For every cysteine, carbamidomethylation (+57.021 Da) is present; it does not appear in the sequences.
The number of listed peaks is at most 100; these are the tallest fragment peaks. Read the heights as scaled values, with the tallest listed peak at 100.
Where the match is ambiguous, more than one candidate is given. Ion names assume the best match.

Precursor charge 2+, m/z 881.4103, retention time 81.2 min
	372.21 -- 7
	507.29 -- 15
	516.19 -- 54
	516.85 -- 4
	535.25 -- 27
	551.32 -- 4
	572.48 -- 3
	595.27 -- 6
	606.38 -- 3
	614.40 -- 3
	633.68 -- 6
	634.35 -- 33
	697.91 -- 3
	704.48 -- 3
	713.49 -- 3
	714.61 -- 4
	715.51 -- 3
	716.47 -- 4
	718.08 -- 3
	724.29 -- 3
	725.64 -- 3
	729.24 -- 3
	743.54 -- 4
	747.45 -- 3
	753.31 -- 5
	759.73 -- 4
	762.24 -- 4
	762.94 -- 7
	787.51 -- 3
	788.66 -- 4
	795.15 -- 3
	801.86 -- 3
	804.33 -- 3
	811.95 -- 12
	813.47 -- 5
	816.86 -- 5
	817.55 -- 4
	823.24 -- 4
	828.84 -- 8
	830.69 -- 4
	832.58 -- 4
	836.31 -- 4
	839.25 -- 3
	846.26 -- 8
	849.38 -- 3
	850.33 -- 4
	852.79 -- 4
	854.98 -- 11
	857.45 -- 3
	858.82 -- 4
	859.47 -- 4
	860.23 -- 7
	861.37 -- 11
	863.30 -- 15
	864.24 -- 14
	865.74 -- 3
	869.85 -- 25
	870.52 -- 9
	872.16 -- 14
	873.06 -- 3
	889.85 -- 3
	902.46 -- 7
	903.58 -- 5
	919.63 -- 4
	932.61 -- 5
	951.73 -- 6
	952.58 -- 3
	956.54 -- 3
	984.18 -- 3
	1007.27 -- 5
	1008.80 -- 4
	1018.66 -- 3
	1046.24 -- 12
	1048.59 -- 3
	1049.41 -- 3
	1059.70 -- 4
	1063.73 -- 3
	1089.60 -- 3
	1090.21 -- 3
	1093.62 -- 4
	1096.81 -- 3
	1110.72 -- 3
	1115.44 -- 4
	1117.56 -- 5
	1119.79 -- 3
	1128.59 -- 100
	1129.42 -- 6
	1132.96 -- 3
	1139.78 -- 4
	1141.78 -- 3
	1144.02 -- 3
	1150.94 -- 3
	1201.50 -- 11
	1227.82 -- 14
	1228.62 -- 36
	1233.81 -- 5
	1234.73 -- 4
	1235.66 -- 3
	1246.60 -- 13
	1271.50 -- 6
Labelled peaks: 372.21 b4; 507.29 a5 or y9-18^2; 516.19 y4; 535.25 b5; 634.35 b6; 716.47 y6; 817.55 y7; 1128.59 y10; 1129.42 y10+i; 1227.82 y11; 1228.62 b12-18; 1246.60 b12
Peptide candidates: {"[Delta:H(2)C(2)]-AGCGYVPVDTSIPEDR": "strong, 90%"}
Modified residues: an acetaldehyde adduct on the N-terminus; Intensity explained: 42%; Protein match: D-alanine--D-alanyl carrier protein ligase (dltA, A6QFE3); Residues: 71-86

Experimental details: Derived from Staphylococcus aureus subsp. aureus str. Newman. Conditions of this sample: strain: Newman; material: cells; medium: chemically defined medium without methionine; treatment: methionine addition after methionine deprivation; dose: 10 mM methionine; time: 240 min after methionine addition; method: Orbitrap Elite, label-free. enzyme=trypsin. Ions fragmented via CID. Expect fragment mass errors of up to 0.5 m/z.